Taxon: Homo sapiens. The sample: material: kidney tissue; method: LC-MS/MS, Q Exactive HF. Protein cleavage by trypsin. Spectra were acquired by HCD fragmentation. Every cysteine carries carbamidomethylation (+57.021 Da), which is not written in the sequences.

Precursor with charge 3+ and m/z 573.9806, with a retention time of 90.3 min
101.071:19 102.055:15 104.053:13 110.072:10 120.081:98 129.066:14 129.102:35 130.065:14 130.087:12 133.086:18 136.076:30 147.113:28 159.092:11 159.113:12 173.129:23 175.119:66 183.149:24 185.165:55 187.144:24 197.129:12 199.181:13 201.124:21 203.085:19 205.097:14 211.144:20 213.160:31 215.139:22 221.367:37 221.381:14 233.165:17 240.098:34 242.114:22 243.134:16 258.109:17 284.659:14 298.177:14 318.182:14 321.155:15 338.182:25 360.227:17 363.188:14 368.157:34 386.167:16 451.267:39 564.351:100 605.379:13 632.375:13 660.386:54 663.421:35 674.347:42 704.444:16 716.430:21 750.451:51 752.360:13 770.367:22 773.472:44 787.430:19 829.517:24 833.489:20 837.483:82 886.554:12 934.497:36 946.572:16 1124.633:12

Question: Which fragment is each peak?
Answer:
  175.119 y1+
  338.182 y2+
  451.267 y3+
  564.351 y4+
  663.421 y5+
  750.451 y6+
  837.483 y7+
  1124.633 y10+
  258.109 b2+
  386.167 b3+
  770.367 b7+
  321.155 y2-NH3+
  787.430 y14-NH3++
  240.098 b2-H2O+
  368.157 b3-H2O+
  752.360 b7-H2O+
  102.055 a1+
  298.177 internal PLS
  101.071 immonium Q
  136.076 immonium Y

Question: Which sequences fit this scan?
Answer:
- EQQPLSSLSSVLLYR 0.99

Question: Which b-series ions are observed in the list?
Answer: b2, b3 and b7.